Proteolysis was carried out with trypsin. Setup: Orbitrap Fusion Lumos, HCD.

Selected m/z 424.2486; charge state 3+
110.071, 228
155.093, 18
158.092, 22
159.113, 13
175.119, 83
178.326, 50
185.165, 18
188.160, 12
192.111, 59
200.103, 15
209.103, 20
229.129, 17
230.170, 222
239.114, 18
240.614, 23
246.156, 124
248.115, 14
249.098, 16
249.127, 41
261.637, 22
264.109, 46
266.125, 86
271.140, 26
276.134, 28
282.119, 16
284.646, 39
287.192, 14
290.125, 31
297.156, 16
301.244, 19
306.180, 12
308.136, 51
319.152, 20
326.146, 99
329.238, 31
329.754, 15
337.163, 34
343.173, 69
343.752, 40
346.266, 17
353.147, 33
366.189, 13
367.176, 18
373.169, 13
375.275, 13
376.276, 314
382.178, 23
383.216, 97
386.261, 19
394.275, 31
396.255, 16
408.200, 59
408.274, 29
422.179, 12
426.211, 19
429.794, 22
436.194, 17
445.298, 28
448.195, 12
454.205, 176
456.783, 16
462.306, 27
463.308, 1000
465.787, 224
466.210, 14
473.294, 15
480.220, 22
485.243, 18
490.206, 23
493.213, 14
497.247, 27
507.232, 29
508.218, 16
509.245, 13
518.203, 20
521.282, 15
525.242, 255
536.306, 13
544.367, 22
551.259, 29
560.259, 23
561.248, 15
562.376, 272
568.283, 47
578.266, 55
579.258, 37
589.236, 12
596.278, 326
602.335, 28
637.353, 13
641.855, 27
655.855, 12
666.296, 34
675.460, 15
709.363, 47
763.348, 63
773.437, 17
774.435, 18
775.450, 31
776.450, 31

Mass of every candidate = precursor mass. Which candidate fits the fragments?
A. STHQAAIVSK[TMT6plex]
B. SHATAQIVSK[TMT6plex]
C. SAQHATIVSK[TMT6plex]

A, which is STHQAAIVSK[TMT6plex]. The b and y ions that match come to 9 for A, 6 for B and 7 for C.

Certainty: 0.99
Fragment matches: imm(H) = 110.071; int(QA) = 200.103; intact tag = 230.170; int(TH) = 239.114; int(HQ) = 266.125; int(QAA) = 271.140; b3-H2O = 308.136; b3 = 326.146; int(HQA) = 337.163; y1 = 376.276; int(HQAA) = 408.200; a4 = 426.211; b4-H2O = 436.194; y2-H2O = 445.298; b4 = 454.205; y2 = 463.308; a5 = 497.247; b5-H2O = 507.232; b5-NH3 = 508.218; b5 = 525.242; y3-H2O = 544.367; y3 = 562.376; a6 = 568.283; b6-H2O = 578.266; b6-NH3 = 579.258; b6 = 596.278; y4 = 675.460; b7 = 709.363